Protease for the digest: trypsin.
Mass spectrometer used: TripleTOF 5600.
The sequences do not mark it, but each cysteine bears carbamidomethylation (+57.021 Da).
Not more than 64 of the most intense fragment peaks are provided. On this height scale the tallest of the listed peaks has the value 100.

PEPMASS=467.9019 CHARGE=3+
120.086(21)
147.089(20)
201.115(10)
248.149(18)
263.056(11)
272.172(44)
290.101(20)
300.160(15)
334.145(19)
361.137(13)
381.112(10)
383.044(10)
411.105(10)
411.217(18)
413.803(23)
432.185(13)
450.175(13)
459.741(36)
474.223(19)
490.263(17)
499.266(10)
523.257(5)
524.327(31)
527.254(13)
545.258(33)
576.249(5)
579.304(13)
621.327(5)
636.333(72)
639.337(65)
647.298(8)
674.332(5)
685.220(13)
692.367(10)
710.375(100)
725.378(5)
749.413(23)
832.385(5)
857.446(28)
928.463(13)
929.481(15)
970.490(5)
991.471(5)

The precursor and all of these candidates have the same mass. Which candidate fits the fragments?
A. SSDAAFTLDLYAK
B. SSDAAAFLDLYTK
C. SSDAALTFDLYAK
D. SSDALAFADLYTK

Answer: D
The matched b and y ions number 2 for A, 5 for B, 4 for C and 10 for D.

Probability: 0.99
Fragment assignments: 710.375 y6; 639.337 y5; 545.258 b6; 857.446 y7; 290.101 b3; 474.223 b5; 411.217 y3; 361.137 b4; 527.254 b6-H2O; 928.463 y8; 692.367 y6-H2O; 621.327 y5-H2O; 991.471 b10